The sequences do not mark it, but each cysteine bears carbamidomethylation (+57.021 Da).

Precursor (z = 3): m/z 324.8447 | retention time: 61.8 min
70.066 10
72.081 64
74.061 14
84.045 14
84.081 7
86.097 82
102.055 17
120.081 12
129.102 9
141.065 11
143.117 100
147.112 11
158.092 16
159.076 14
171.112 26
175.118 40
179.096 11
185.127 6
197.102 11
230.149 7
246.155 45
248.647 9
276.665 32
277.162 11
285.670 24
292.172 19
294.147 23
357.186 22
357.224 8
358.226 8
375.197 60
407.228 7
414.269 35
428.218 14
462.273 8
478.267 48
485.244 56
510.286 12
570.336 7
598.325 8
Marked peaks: int GL-CO = 143.12, immonium L/I = 86.10, immonium V = 72.08, y3 = 375.20, b5 = 485.24, y2 = 246.16, y1 = 175.12, int GL = 171.11, y3-H2O = 357.19, immonium E = 102.06, y1-NH3 = 158.09, immonium E-H2O = 84.05, y3-H2O++ = 179.10, b2-NH3 = 197.10, b6 = 598.33, a6 = 570.34
Assignment: GRVDGLEAR
Reliability: 99%
Also possible: nothing close
Formula: C39H69N15O14; Calculated monoisotopic mass: 971.5148 Da; Precursor mass error: -2.6 ppm

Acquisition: Conditions of this sample: organism: Synechococcus; treatment: cyanophage infection. Proteolysis was carried out with trypsin. Precursors were fragmented using HCD; instrument: Q Exactive.